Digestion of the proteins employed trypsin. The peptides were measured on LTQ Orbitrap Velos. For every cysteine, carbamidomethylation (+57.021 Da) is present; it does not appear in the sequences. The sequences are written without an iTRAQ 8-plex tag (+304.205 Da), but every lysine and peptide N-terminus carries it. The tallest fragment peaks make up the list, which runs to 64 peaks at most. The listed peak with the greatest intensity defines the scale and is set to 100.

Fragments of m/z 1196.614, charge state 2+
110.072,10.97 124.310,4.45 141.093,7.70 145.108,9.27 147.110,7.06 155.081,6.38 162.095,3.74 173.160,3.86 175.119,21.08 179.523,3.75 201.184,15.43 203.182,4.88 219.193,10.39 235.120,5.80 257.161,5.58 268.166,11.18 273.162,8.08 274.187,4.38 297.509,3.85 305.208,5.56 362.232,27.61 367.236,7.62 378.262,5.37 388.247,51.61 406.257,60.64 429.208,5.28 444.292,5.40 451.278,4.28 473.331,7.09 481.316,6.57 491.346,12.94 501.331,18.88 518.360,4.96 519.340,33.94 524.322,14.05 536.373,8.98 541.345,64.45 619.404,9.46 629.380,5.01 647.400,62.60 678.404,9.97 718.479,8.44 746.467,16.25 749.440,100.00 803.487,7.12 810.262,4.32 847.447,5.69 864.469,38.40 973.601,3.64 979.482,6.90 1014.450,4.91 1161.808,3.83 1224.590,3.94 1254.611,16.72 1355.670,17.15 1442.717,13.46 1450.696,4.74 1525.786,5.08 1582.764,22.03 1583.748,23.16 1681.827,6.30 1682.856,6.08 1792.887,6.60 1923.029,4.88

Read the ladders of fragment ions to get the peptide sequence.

A neutral mass of 2391.213 Da follows from the precursor at m/z 1196.614 with charge 2+.

Beginning at water plus a proton (19.018), read the y ions from the C-terminus:
y1 175.119: +156.101 = R
y2 274.187: +99.068 = V
y4 444.292: +170.105 = possibly A + V, or G + L/I
y5 541.345: +97.053 = P
y6 678.404: +137.059 = H
y7 749.440: +71.036 = A
y8 864.469: +115.029 = D
y9 979.482: +115.013 = D
y? 1254.611: +275.129 = possibly F + Q
y? 1355.670: +101.059 = T
y? 1442.717: +87.047 = S
Step from the final y ion to the whole peptide (MH+): 949.50 = a gap, left open

b series, N-terminal end first, starting from the mass of a proton (1.007):
b1 406.257: +405.250 = T with the terminal +304.21
b2 519.340: +113.083 = L/I
b3 647.400: +128.060 = Q
b4 746.467: +99.067 = V
b5 803.487: +57.020 = G

Across the two ladders, b 803.487 to the complement of y 1442.717: 147.02 = M(+15.99)

Together the steps give TLQVGM[Oxidation]ST<275.129>DDAHP<170.105>VR, with each open stretch written as its mass. Read L as L or I.

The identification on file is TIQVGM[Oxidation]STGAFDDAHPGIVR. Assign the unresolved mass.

GAF weighs 275.127, for the gap of 275.129.
GI weighs 170.106, for the gap of 170.105.
Total: 2391.216 Da calculated, 2391.213 Da from the precursor.

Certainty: confident, 99%
Ion assignments: 110.07 is imm H | 155.08 is PG internal | 175.12 is y1 | 235.12 is HP internal | 257.16 is y2-NH3 | 268.17 is PGI internal | 274.19 is y2 | 367.24 is PGIV internal | 378.26 is a1 | 406.26 is b1 | 444.29 is y4 | 491.35 is a2 | 501.33 is b2-H2O | 519.34 is b2 | 524.32 is y5-NH3 | 541.35 is y5 | 619.40 is a3 | 647.40 is b3 | 678.40 is y6 | 718.48 is a4 | 746.47 is b4 | 749.44 is y7 | 803.49 is b5 | 847.45 is y8-NH3 | 864.47 is y8 | 979.48 is y9 | 1254.61 is y12 | 1355.67 is y13 | 1442.72 is y14 | 1582.76 is y16-CH4SO | 1681.83 is y17-CH4SO